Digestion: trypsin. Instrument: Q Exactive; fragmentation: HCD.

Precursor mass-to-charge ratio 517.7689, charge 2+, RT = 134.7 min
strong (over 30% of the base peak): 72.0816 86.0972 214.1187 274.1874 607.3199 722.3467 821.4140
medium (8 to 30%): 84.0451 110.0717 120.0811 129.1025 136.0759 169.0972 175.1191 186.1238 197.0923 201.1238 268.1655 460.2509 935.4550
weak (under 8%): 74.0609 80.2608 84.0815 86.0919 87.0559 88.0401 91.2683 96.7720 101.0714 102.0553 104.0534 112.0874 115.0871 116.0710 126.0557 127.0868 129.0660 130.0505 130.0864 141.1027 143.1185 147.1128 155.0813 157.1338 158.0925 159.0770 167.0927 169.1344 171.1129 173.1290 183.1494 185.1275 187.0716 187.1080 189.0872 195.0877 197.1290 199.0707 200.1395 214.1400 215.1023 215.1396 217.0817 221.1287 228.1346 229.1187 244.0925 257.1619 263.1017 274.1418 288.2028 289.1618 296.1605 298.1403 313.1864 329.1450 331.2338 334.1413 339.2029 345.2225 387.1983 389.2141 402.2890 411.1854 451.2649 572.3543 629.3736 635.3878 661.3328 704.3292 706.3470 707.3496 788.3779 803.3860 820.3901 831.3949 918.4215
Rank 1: VNVDFADVR
Chance of being right: 99%
Mods: none | Formula: C45H71N13O15 | Monoisotopic mass: 1033.5193 Da | Mass error: +3.9 ppm | Intensity explained: 64% | Precursor neutral mass: 1033.523 Da | Termini: one end was not made by the enzyme | Residues whose order the peaks leave open: none
Ions assigned: imm V = 72.0816 | b2 = 214.1187 | y2 = 274.1874 | y6 = 722.3467 | y7 = 821.4140 | y5 = 607.3199 | y1 = 175.1191 | imm F = 120.0811 | a2 = 186.1238 | b2-NH3 = 197.0923 | y8 = 935.4550 | y4 = 460.2509 | b4-NH3 = 411.1854 | imm N = 87.0559 | y1-NH3 = 158.0925 | NVD internal = 329.1450 | y3 = 389.2141 | imm D = 88.0401 | VD-CO internal = 187.1080 | VD internal = 215.1023 | b3-NH3 = 296.1605 | b3 = 313.1864 | DF internal = 263.1017 | imm R-NH3 = 112.0874 | AD internal = 187.0716 | y2-NH3 = 257.1619 | DFA internal = 334.1413 | y6-H2O = 704.3292 | AD-CO internal = 159.0770